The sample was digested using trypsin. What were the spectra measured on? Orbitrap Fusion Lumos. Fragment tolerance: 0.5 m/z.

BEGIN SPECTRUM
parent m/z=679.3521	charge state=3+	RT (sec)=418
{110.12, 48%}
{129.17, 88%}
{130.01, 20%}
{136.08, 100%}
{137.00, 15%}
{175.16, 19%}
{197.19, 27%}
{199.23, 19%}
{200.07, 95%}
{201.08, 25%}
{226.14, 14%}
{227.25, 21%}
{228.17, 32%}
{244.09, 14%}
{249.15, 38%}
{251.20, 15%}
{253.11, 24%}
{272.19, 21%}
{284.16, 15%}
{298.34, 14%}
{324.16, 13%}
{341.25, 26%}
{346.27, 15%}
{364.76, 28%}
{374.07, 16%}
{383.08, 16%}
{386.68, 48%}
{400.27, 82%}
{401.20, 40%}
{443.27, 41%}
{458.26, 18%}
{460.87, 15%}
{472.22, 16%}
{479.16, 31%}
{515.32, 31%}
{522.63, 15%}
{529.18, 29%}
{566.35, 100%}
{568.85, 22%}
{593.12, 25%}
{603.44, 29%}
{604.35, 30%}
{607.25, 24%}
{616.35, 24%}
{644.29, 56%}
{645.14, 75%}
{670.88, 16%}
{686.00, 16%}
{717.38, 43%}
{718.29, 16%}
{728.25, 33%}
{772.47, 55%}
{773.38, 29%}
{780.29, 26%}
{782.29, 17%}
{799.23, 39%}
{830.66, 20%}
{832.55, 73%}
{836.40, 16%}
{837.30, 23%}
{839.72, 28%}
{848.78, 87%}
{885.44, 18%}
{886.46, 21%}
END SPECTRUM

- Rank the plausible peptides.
  NLLHDNELSDLKEDKPR 99%

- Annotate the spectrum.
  {"y1": 175.16, "y2": 272.19, "y3": 400.27, "y4": 515.32, "y5": 644.29, "y6": 772.47, "y7": 885.44, "y14(2+)": 848.78, "y14(3+)": 566.35, "b2": 228.17, "b3": 341.25, "b7": 836.40, "b3-NH3": 324.16, "a2": 200.07, "imm H": 110.12, "y6+i": 773.38}

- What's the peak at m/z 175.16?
  Peak at m/z 175.16, assigned y1: the last residue (R), charge 1+.

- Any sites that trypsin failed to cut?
  Cleavage did not occur after K12; the total is 1.

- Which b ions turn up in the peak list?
  b2, b3 and b7.